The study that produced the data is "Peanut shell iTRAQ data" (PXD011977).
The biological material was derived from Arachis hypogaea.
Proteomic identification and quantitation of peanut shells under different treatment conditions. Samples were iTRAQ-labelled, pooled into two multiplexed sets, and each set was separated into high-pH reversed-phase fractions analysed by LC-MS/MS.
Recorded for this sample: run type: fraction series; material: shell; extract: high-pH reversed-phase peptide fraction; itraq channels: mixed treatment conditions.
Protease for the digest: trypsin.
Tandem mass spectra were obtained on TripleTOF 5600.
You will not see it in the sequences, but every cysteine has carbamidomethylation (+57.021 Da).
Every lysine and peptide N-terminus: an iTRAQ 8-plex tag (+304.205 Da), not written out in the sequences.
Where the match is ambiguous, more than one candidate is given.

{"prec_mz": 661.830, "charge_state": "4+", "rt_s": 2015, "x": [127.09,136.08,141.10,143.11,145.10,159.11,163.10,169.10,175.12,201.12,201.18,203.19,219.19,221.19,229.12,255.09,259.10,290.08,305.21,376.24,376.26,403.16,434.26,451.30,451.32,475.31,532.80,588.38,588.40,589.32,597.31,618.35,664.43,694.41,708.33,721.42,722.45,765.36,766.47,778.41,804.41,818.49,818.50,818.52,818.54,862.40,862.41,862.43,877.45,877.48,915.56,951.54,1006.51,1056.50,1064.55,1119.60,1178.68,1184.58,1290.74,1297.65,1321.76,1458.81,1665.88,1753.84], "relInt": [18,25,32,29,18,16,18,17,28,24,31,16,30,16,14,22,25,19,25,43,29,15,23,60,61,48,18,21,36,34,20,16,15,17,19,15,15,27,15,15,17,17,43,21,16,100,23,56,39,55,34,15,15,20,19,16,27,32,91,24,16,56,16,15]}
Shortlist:
  ALEEGHDQLLEVDLSTNSITR | 0.90
Chemical formula: C105[13C]7H186N31[15N]O41 | Share of listed intensity explained: 17% | Cleavages seen: 10 of 20 | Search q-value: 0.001 | Organism: Arachis hypogaea | Observed mass: 2643.291 Da | Order taken from the database: L2-E3, E4-G5, H6-D7, L10-V12, S15-T20
Peak labels: y1 +R = 175.12 | y7 = 778.41 | y9 +DL = 1006.51 | b1 +A = 376.24 | b3 +LE = 618.35 | b5 +EG = 804.41 | b7 +HD = 1056.50 | b8 +Q = 1184.58 | b9 +L = 1297.65 | b13 = 1753.84 | b13^2+ = 877.45 | b18-18^2+ = 1119.60 | intact tag = 305.21